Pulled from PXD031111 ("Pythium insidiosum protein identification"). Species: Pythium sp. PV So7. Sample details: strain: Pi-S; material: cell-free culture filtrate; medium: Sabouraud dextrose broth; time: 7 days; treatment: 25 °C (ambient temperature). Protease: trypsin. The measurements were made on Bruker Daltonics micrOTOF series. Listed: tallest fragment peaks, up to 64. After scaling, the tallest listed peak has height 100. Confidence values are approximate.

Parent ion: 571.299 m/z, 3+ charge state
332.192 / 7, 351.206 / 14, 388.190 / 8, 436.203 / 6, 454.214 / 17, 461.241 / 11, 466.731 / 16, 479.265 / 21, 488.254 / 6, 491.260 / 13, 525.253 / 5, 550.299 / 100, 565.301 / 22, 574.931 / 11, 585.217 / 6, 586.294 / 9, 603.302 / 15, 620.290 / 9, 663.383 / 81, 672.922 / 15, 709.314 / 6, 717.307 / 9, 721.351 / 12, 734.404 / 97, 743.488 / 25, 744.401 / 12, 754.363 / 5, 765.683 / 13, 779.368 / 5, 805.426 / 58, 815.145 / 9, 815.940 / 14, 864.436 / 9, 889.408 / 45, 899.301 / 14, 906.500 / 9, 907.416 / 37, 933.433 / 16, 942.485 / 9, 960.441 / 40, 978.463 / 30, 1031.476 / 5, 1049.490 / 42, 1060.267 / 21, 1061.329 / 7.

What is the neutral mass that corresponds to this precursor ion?
1710.875 Da, which is the difference m/z − 1.00728 multiplied by 3.

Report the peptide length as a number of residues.
A total of 16 residues.

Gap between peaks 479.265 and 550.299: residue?
Gap 71.034: alanine (A), residue mass 71.037.

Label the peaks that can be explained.
y3 +FGK (351.206); y4 +Q (479.265); y5 +A (550.299); y6 +I (663.383); y6²⁺ (332.192); y9 +TAA (906.500); b4 (491.260); b8 (907.416); b8²⁺ (454.214); b9 +A (978.463); b10 +A (1049.490); b10²⁺ (525.253); b6-H2O (717.307); b8-H2O (889.408); b9-H2O (960.441); b10-H2O (1031.476); precursor-H2O³⁺ (565.301)

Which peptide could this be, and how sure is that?
SKQFEDATAAIAQFGK
Assignment confidence: 0.99

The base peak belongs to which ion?
It is y5 at m/z 550.299: the last 5 residues (AQFGK), charge 1+.

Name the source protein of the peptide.
ADP-ribosylglycohydrolase (P43SY_011551, A0AAD5L7R0, Pythium insidiosum), residues 216 to 231.

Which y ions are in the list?
y3, y4, y5, y6 and y9.